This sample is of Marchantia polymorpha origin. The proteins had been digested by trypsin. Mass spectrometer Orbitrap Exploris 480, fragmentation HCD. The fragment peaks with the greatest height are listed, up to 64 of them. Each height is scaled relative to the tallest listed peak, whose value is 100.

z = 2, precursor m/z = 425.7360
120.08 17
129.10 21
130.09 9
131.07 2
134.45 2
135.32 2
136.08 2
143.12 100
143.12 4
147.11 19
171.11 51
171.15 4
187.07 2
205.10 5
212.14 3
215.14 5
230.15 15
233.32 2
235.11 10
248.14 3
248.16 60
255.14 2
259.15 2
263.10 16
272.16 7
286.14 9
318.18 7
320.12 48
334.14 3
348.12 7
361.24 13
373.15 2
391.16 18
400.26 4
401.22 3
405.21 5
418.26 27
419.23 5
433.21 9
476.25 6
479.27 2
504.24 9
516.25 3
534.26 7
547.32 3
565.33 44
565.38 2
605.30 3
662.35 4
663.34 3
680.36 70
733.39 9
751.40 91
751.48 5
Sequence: VADFGLTK
Conf.: 0.99
Other candidates: none close
Modifications: none | Molecular formula: C39H63N9O12 | Calculated monoisotopic mass: 849.4596 Da | Matched intensity: 90% | Backbone bonds with an ion: 7 of 7 | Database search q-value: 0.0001
Ion assignments:
147.11,y1
248.16,y2
361.24,y3
418.26,y4
565.33,y5
680.36,y6
751.40,y7
171.11,b2
286.14,b3
433.21,b4
129.10,y1-H2O
130.09,y1-NH3
230.15,y2-H2O
400.26,y4-H2O
547.32,y5-H2O
662.35,y6-H2O
663.34,y6-NH3
733.39,y7-H2O
143.12,a2
405.21,a4
187.07,int(AD)
205.10,int(FG)
215.14,int(LT)
235.11,int(DF-CO)
263.10,int(DF)
272.16,int(GLT)
318.18,int(FGL)
320.12,int(DFG)
334.14,int(ADF)
391.16,int(ADFG)
419.23,int(FGLT)
120.08,imm(F)